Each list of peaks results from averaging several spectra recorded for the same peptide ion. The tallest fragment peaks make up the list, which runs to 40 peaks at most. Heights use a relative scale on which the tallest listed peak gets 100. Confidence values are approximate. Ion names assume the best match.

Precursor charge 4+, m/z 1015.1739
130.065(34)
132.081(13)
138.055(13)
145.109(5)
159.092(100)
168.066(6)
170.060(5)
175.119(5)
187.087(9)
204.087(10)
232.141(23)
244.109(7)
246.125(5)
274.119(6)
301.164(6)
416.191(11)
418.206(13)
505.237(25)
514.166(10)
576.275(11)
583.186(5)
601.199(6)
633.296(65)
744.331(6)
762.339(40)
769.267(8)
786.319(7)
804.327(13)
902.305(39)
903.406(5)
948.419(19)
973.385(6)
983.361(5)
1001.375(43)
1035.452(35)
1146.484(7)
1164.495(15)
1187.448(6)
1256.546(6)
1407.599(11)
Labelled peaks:
ion	m/z
y1	175.119
y4	418.206
y5	505.237
y6	576.275
y7	633.296
y8	762.339
y9	948.419
y10	1035.452
y11	1164.495
y13	1407.599
y22++	1256.546
b1	232.141
b3	514.166
b4	601.199
b6	902.305
b7	1001.375
b8	1187.448
y8-H2O	744.331
b2-H3PO4	301.164
b3-H3PO4	416.191
b4-H2O	583.186
b5-H2O	769.267
b6-H3PO4	804.327
b7-H3PO4	903.406
b7-H2O	983.361
a7	973.385
WG internal	244.109
SW-CO internal	246.125
SW internal	274.119
Imm-W	159.092
intact tag	145.109
Assignment: (+144.10)-SS(+79.97)DSWDVWGSGSASNNK(+144.10)NSNSDGWESWEGASGEGR
Est. probability: 55%
Alternative assignments: (+144.10)-S(+79.97)SDSWDVWGSGSASNNK(+144.10)NSNSDGWESWEGASGEGR, 45%
Species: Mus musculus

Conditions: Organism: Mus musculus. The peptide ions were fragmented by HCD.